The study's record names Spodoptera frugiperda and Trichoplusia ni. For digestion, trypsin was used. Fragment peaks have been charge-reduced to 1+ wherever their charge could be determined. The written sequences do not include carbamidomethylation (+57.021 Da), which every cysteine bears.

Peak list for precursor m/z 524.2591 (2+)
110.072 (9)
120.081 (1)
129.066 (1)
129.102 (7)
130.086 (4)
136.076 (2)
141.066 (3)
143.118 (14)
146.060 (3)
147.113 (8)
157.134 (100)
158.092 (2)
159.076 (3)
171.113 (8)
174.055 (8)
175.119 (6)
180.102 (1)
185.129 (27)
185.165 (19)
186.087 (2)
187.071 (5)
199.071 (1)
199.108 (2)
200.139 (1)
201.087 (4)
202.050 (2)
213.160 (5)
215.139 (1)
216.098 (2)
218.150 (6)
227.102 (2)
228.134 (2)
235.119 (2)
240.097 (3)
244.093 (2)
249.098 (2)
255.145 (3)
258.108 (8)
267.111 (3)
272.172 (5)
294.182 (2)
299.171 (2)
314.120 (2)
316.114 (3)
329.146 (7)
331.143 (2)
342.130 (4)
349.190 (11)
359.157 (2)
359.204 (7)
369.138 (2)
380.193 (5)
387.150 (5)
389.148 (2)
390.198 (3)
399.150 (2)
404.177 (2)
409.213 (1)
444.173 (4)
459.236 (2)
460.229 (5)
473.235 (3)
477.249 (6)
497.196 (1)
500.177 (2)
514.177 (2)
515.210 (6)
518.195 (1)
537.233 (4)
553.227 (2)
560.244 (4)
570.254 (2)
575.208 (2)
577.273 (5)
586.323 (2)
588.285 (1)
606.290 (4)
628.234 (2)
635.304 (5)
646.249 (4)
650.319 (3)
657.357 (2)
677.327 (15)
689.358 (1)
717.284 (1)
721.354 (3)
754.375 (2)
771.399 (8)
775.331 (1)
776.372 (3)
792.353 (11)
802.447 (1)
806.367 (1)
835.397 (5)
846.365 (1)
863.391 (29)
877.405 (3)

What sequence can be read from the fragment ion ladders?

From precursor m/z 524.2591 and charge 2+, the neutral mass comes to 1046.504 Da.

Reading the y ions from the C-terminus, with water plus a proton (19.018) as the start:
y1 147.113: +128.095 = K
y2 218.150: +71.037 = A
y3 349.190: +131.040 = M
y4 477.249: +128.059 = Q
y5 606.290: +129.041 = E
y6 677.327: +71.037 = A
y7 792.353: +115.026 = D
y8 863.391: +71.038 = A
Mass difference, last y ion to MH+: 184.12 = a mass that would fit A + L/I

These singly charged ions give only part of the sequence: <184.12>ADAEQMAK.

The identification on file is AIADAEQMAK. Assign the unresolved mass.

184.12 = AI (calculated 184.121)
Calculated mass 1046.507 Da; observed 1046.504 Da.

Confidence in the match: 0.99
Annotated peaks: 147.113 y1 +K, 218.150 y2 +A, 349.190 y3 +M, 477.249 y4 +Q, 606.290 y5 +E, 677.327 y6 +A, 792.353 y7 +D, 863.391 y8 +A, 185.129 b2 +AI, 129.102 y1-H2O, 130.086 y1-NH3, 200.139 y2-H2O, 459.236 y4-H2O, 588.285 y5-H2O, 775.331 y7-NH3, 846.365 y8-NH3, 157.134 a2, 159.076 internal-AD-CO, 187.071 internal-AD, 201.087 internal-AE, 240.097 internal-EQ-H2O, 258.108 internal-EQ, 316.114 internal-DAE, 329.146 internal-AEQ, 331.143 internal-QMA, 387.150 internal-ADAE, 389.148 internal-EQM, 444.173 internal-DAEQ